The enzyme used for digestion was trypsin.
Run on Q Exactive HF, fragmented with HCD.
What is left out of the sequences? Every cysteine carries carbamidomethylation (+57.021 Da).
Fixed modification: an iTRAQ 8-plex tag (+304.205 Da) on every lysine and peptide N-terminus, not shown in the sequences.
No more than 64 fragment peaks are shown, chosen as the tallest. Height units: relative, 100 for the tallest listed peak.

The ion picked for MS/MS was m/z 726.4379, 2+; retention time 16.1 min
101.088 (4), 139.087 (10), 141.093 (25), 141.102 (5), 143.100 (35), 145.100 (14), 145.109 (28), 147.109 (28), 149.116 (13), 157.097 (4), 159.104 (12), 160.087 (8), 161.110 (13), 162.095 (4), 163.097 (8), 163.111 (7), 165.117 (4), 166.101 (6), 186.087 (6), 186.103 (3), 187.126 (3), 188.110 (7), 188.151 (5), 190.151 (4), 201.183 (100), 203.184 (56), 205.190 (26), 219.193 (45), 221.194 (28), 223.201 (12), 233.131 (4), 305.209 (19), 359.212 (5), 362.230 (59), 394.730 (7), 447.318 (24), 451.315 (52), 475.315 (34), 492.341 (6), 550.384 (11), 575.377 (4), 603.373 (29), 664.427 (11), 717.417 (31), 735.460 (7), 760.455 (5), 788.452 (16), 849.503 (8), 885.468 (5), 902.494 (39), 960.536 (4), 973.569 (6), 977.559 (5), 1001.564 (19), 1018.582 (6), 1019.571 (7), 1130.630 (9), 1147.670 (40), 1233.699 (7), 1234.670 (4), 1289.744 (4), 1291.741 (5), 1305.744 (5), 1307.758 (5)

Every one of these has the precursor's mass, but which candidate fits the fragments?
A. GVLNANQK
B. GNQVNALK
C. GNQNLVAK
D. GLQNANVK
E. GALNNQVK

The answer is D. A count of matched b and y ions gives 3 for A, 3 for B, 3 for C, 13 for D and 5 for E.

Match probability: 99%
Fragment annotation:
ion	m/z
whole tag	305.209
b_1	362.230
a_2	447.318
y_1	451.315
b_2	475.315
y_2	550.384
a_3	575.377
b_3	603.373
y_3	664.427
b_4	717.417
y_4	735.460
a_5	760.455
b_5	788.452
y_5	849.503
b_6-NH3	885.468
b_6	902.494
y_6-NH3	960.536
a_7	973.569
y_6	977.559
b_7	1001.564